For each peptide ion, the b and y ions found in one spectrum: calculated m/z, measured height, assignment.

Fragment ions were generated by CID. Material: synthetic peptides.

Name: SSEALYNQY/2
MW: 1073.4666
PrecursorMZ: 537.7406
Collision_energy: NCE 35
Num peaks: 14
175.071 1 b2
182.081 86 y1
304.114 1 b3
310.140 5 y2
375.151 6 b4
424.183 89 y3
488.235 40 b5
587.246 53 y4
651.298 99 b6
700.330 4 y5
765.341 3 b7
771.367 2 y6
893.400 100 b8
900.410 1 y7

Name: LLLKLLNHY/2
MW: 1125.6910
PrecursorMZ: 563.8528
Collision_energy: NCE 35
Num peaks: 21
182.081 6 y1
227.175 47 b2
291.223 1 b5++
319.140 24 y2
330.179 1 y5++
340.259 14 b3
394.227 18 y6++
433.183 35 y3
450.769 100 y7++
468.354 12 b4
473.316 66 b8++
507.311 35 y8++
546.267 94 y4
581.438 22 b5
659.351 82 y5
694.523 34 b6
787.446 58 y6
808.565 36 b7
900.530 65 y7
945.624 11 b8
1013.614 2 y8

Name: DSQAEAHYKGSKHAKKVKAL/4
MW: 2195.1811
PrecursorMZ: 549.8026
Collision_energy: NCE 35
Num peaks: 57
166.121 1 y3++
203.066 4 b2
203.139 4 y2
229.502 1 y6+++
253.181 1 y7+++
331.125 4 b3
331.234 4 y3
343.750 1 y6++
344.158 1 b9+++
363.165 1 b10+++
370.577 1 y10+++
379.268 3 y7++
392.176 1 b11+++
402.162 5 b4
430.302 1 y4
432.282 2 y12+++
434.874 1 b12+++
486.637 11 y13+++
504.239 3 b14+++
515.733 1 b9++
531.205 10 b5
532.323 13 y14+++
555.361 3 y10++
556.002 11 y15+++
558.397 2 y5
583.872 10 y11++
589.636 1 b16+++
602.242 3 b6
622.659 100 b17+++
622.695 100 y17+++
647.919 5 y12++
651.807 4 b12++
686.492 3 y6
689.036 11 b19+++
694.392 5 y19+++
720.337 1 b13++
729.451 5 y13++
739.301 2 b7
755.855 1 b14++
757.529 3 y7
797.981 1 y14++
819.903 1 b15++
833.499 2 y15++
894.588 1 y8
898.021 1 y16++
902.364 1 b8
933.484 1 b17++
933.539 1 y17++
997.568 1 y18++
1022.683 1 y9
1030.459 1 b9
1087.480 1 b10
1109.715 1 y10
1166.737 1 y11
1174.512 1 b11
1294.832 1 y12
1302.607 1 b12

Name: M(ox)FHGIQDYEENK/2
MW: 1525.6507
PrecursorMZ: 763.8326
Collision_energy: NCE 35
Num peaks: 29
261.156 8 y2
295.111 3 b2
365.671 1 b6++
390.198 6 y3
399.169 1 y6++
432.170 11 b3
463.199 1 y7++
489.191 3 b4
519.241 7 y4
548.251 1 y9++
569.237 2 b9++
602.276 14 b5
616.781 100 y10++
633.758 4 b10++
682.304 36 y5
690.315 5 y11++
690.780 5 b11++
730.334 11 b6
797.331 10 y6
845.361 30 b7
925.390 16 y7
1008.424 10 b8
1038.474 10 y8
1095.495 47 y9
1137.467 14 b9
1232.554 14 y10
1266.510 17 b10
1379.623 1 y11
1380.552 7 b11